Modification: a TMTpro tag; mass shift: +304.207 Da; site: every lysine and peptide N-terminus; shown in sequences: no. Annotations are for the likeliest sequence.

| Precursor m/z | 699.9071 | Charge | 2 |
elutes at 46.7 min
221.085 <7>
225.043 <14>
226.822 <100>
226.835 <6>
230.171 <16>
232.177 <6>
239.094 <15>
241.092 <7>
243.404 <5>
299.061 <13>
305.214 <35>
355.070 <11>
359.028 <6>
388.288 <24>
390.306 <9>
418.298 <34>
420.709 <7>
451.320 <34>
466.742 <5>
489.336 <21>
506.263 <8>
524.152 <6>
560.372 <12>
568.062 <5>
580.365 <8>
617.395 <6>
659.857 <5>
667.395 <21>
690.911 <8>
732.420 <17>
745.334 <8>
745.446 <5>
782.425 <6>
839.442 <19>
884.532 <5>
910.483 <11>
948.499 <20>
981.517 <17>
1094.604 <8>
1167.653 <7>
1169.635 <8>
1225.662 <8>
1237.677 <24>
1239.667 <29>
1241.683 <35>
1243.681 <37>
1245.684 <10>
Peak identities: 451.320 = y1; 667.395 = y3; 782.425 = y4; 839.442 = y5; 910.483 = y6; 981.517 = y7; 418.298 = b1; 489.336 = b2; 560.372 = b3; 617.395 = b4; 732.420 = b5; 948.499 = b7; 390.306 = a1; 305.214 = cleaved tag
First choice: LAAGDTDK - 0.99
Modifications: only the fixed ones; Elemental formula: C48[13C]14H105N11[15N]4O20; Explained intensity: 36%; Bonds covered: 6 of 7; Protein: Large ribosomal subunit protein bL9 (rplI, Q6MRP1); Residues: 81-88; Order not shown by the fragments: T6-D7

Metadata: The sample was prepared from Bdellovibrio bacteriovorus HD100. Conditions of this sample: strain: HD100 and K-12 MG1655; material: cell pellet; genotype: wild type; medium: Ca/HEPES buffer. Peptides were generated by digestion with trypsin. Which instrument? Orbitrap Fusion Lumos.